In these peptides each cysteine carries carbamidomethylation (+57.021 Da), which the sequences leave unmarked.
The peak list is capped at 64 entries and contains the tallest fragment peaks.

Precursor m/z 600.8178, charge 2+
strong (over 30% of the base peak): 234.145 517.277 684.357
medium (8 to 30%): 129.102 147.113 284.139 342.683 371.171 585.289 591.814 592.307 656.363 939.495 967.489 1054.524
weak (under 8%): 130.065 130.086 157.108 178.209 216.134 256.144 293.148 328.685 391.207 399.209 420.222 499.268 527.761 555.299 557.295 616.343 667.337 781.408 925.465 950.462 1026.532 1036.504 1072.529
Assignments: {"y1-H2O+": 129.10, "y1-NH3+": 130.09, "y1+": 147.11, "y2-H2O+": 216.13, "y2+": 234.15, "b4-H2O++": 284.14, "b4++": 293.15, "b5++": 342.68, "internal PWS": 371.17, "b6++": 391.21, "b3+": 399.21, "y3+": 420.22, "y4-H2O+": 499.27, "y4+": 517.28, "b8++": 527.76, "a4+": 557.30, "b4+": 585.29, "parent-H2O++": 591.81, "parent-NH3++": 592.31, "y5+": 616.34, "a5+": 656.36, "b5-NH3+": 667.34, "b5+": 684.36, "b6+": 781.41, "a7+": 939.50, "b7-NH3+": 950.46, "b7+": 967.49, "a8+": 1026.53, "b8-H2O+": 1036.50, "b8+": 1054.52}
Assignment: RNQWVPWSK
Certainty: 0.99
Other contenders: none in contention
Elemental formula: C56H81N17O13
Theoretical neutral mass: 1199.6200 Da
Intensity explained: 94%
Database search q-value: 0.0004
Order not shown by the fragments: R1-Q3

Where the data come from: Conditions of this sample: run type: standard; material: synthetic tryptic peptide pool. How were the spectra acquired? On Orbitrap Fusion ETD, using HCD. The peptides are synthetic standards.